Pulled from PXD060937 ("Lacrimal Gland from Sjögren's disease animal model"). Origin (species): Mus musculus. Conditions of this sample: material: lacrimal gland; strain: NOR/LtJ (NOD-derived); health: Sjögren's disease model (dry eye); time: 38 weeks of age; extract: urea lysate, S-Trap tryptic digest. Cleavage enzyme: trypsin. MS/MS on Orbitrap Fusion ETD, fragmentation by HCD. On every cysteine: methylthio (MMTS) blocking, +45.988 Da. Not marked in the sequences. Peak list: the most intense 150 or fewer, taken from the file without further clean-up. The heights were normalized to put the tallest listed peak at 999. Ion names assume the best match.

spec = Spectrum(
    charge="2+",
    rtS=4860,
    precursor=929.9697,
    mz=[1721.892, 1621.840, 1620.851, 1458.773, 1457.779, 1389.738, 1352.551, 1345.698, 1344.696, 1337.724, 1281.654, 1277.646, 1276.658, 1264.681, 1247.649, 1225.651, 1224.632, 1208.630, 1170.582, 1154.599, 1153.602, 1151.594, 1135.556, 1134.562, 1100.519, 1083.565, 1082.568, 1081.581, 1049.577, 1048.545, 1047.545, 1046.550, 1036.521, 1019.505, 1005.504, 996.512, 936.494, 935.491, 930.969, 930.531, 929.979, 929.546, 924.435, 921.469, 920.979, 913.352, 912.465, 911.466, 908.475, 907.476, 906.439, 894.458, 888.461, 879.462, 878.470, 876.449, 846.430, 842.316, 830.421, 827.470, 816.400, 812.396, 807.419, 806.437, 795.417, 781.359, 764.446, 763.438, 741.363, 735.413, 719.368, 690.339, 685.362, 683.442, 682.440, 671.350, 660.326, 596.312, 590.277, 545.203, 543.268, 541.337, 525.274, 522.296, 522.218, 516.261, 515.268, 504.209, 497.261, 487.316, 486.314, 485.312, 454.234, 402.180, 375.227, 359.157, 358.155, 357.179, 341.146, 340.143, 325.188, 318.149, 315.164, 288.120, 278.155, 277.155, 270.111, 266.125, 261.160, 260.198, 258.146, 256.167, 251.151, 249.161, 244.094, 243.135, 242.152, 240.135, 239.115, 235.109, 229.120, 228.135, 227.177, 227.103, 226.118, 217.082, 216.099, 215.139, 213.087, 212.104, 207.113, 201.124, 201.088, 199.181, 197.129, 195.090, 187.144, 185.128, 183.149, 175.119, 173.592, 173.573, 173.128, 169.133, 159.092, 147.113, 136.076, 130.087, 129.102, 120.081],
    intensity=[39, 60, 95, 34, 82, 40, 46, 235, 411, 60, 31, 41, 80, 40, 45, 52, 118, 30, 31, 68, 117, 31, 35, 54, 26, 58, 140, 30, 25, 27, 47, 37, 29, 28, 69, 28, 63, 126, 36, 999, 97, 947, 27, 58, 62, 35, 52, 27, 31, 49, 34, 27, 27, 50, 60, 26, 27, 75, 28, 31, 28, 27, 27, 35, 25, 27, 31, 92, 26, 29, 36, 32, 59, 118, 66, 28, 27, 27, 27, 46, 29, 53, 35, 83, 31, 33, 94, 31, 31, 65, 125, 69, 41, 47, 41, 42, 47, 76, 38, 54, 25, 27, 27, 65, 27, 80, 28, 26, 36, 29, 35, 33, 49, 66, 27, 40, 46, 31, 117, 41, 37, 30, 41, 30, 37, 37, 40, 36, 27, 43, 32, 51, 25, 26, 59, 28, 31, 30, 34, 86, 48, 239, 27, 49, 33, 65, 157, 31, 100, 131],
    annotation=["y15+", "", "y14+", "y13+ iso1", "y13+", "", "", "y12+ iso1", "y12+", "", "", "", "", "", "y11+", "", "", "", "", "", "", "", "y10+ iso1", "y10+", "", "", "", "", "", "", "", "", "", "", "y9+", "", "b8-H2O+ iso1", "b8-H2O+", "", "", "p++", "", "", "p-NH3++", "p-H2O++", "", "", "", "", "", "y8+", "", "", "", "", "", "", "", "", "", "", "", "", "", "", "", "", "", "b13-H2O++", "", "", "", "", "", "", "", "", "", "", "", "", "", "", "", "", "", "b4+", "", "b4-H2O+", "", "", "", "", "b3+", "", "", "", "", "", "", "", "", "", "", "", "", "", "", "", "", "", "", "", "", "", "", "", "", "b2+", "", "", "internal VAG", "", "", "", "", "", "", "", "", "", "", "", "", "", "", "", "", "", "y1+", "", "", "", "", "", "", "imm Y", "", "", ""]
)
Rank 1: HTYLPLEVCNIVAGQR (90%)
PTMs: only the fixed ones
Calculated monoisotopic mass: 1857.9230 Da
Share of listed intensity explained: 22%
Backbone bonds with an ion: 9 of 15
Residues the ladder does not order: C9-Q15